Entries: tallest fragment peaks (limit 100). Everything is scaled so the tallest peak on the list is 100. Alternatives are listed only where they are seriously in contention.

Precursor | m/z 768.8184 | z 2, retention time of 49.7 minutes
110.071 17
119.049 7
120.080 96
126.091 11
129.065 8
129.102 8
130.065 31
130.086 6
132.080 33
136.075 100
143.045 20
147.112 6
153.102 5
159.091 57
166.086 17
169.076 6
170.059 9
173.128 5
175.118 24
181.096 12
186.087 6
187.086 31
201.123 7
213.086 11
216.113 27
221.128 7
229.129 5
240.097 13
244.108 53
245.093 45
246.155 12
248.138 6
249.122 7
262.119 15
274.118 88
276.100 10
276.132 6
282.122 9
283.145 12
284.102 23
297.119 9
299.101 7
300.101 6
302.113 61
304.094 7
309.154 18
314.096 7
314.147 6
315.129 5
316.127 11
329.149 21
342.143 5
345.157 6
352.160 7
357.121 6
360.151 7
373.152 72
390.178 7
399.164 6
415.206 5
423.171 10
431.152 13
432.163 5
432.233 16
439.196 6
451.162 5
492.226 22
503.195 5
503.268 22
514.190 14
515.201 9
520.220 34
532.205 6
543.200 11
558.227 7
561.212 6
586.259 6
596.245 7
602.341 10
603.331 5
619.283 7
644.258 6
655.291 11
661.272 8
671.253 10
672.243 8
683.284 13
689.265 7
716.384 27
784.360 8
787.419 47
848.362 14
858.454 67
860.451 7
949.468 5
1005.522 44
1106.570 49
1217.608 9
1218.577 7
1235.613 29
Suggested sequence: GWEQGMPM(+15.99)QFYF
Reliability: 70%
Could also be: none
Neutral mass: 1535.622 Da
Labelled peaks: F immonium (120.080) | Y immonium (136.075) | W immonium (159.091) | y_1 (166.086) | a_2 (216.113) | b_2 (244.108) | EQG-H2O internal (297.119) | EQG internal (315.129) | y_2 (329.149) | a_3 (345.157) | b_3 (373.152) | M(+15.99)QF internal (423.171) | QFY internal (439.196) | PM(+15.99)QF internal (520.220) | b_5 (558.227) | a_6 (661.272) | b_6-H2O (671.253) | b_6-NH3 (672.243) | PM(+15.99)QFY internal (683.284) | b_6 (689.265) | y_6-CH4SO (784.360) | y_6 (848.362)

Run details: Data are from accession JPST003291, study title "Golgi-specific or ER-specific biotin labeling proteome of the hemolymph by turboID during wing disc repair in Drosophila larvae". Organism of origin: Drosophila melanogaster. The sample: material: larval hemolymph; genotype: fat body Mgat2-V5-TurboID (Golgi-targeted); treatment: wing disc ablation. Protease: trypsin. Mass spectrometer Q Exactive, fragmentation HCD.